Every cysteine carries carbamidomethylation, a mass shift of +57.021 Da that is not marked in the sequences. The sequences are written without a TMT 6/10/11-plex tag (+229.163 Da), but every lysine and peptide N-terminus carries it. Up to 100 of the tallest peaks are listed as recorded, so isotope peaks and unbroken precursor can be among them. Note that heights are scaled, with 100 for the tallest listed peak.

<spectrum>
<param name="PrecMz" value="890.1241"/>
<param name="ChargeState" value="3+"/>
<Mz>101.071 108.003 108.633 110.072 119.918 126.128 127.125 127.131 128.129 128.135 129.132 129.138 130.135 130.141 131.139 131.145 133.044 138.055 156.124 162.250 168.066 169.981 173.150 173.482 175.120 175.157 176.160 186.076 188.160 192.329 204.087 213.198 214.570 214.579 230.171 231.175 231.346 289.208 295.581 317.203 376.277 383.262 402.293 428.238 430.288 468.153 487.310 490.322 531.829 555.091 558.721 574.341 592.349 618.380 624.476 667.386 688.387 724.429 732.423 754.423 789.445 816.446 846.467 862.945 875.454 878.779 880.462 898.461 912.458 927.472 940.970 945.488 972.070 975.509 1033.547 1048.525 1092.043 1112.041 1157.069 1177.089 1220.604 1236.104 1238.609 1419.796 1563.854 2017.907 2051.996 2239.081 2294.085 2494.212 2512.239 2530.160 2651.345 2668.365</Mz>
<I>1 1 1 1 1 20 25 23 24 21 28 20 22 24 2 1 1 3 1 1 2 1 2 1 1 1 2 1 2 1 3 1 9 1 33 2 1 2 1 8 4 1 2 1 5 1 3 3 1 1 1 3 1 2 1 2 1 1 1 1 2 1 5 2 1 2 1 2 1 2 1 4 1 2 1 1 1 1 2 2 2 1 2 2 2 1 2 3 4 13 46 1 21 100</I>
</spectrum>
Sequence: SLGSNQECGSSKEGGNQNK (confidence 0.99)
Mods: only the fixed ones
Chemical formula: C99[13C]12H185N30[15N]3O40S
Calculated monoisotopic mass: 2667.3491 Da
Precursor mass error: +0.5 ppm
Bond coverage: 16 of 18
Species: Homo sapiens
Precursor neutral mass: 2667.350 Da
Residues the ladder does not order: G9-S10, S11-K12
Ions assigned: y1 = 376.277, y2 = 490.322, y3 = 618.380, y4 = 732.423, y5 = 789.445, y6 = 846.467, y7 = 975.509, y9 = 1419.796, y11 = 1563.854, y17 = 2239.081, b1 = 317.203, b2 = 430.288, b3 = 487.310, b4 = 574.341, b5 = 688.387, b6 = 816.446, b7 = 945.488, b7-H2O = 927.472, a1 = 289.208, a2 = 402.293, prec = 2668.365, imm Q = 101.071, imm C(cam) = 133.044, whole tag = 230.171, tag reporter = 126.128, tag reporter = 127.125, tag reporter = 127.131, tag reporter = 128.129, tag reporter = 128.135, tag reporter = 129.132, tag reporter = 129.138, tag reporter = 130.135, tag reporter = 130.141, tag reporter = 131.139, tag reporter = 131.145, whole tag iso1 = 231.175

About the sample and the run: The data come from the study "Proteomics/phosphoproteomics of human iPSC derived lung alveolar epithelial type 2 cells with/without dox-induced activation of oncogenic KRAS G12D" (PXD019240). Source organism: Homo sapiens. Digestion protease: trypsin. The mass spectrometer used for acquisition was Q Exactive HF-X. The peak lists were processed by MaxQuant, which moves fragments of known charge to their 1+ m/z.